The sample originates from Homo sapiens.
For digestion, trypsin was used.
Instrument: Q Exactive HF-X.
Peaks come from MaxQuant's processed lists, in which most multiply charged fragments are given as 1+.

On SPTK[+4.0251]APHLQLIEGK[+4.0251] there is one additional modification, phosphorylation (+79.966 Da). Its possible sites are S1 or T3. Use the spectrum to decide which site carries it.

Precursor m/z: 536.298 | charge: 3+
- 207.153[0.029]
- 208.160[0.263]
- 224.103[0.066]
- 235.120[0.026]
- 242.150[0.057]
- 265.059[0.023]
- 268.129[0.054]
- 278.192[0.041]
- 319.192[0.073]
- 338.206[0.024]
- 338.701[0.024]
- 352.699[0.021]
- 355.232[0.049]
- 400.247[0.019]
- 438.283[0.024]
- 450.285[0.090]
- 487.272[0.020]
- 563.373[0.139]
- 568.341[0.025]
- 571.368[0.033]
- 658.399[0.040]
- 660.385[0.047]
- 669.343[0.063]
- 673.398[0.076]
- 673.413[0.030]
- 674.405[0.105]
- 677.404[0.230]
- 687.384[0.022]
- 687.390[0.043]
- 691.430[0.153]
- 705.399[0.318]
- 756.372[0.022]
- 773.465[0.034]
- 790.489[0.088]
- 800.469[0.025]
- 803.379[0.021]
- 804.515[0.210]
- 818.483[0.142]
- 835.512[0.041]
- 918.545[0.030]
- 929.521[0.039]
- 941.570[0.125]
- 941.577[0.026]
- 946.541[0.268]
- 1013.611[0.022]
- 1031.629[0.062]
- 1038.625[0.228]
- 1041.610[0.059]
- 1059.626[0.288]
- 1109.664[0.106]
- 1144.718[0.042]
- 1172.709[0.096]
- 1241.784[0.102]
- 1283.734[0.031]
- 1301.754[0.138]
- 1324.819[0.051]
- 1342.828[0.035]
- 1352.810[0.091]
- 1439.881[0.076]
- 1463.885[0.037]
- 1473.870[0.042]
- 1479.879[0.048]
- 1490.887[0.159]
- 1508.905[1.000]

Evidence: b(2) at 265.059, y(12) at 1342.828 and y(13) at 1439.881. Fits S1. Does not fit T3. It is on S1, making the peptide S[+79.9663]PTK[+4.0251]APHLQLIEGK[+4.0251].

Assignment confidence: 98%
Assignments: y(2) at 208.160, int(PH) at 235.120, int(LQ) at 242.150, b(2) at 265.059, b(3)-H3PO4 at 268.129, y(3)-H2O at 319.192, int(LQL) at 355.232, b(4)-H3PO4 at 400.247, y(4) at 450.285, y(5) at 563.373, b(6)-H3PO4 at 568.341, y(6)-H2O at 673.413, y(6)-NH3 at 674.405, y(6) at 691.430, b(7)-H3PO4 at 705.399, b(7) at 803.379, y(7) at 804.515, b(8)-H3PO4 at 818.483, y(8) at 941.570, b(9)-H3PO4 at 946.541, y(9) at 1038.625, b(10)-H3PO4 at 1059.626, y(10) at 1109.664, b(11)-H3PO4 at 1172.709, y(11) at 1241.784, b(12)-H3PO4 at 1301.754, y(12)-H2O at 1324.819, y(12) at 1342.828, y(13) at 1439.881